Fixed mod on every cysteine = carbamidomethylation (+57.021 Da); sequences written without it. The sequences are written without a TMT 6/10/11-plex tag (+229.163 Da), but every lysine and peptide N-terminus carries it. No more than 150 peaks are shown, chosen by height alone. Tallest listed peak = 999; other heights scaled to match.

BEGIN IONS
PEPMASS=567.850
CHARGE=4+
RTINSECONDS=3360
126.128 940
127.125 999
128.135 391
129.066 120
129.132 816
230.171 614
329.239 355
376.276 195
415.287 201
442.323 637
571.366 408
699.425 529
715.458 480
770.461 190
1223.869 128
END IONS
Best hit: VIEQAAANLGKPELK (prob. 99%)
Calculated mass: 2267.3822 Da
Backbone bonds with an ion: 7 of 14
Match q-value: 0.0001
Source protein: Saccharopine dehydrogenase-like oxidoreductase (sccpdha.1, Q6DHB9)
Precursor neutral mass: 2267.371 Da
Fragment assignments:
126.128  tag reporter
127.125  tag reporter
128.135  tag reporter
129.132  tag reporter
230.171  intact tag
329.239  b1
376.276  y1
415.287  int GK
442.323  b2
571.366  b3
699.425  b4
715.458  y4
770.461  b5

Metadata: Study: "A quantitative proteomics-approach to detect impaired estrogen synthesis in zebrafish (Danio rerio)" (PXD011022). The sample was taken from Danio rerio. Sample details: material: testis; time: 21 days exposure. The protease used was trypsin. Instrument of acquisition: Q Exactive.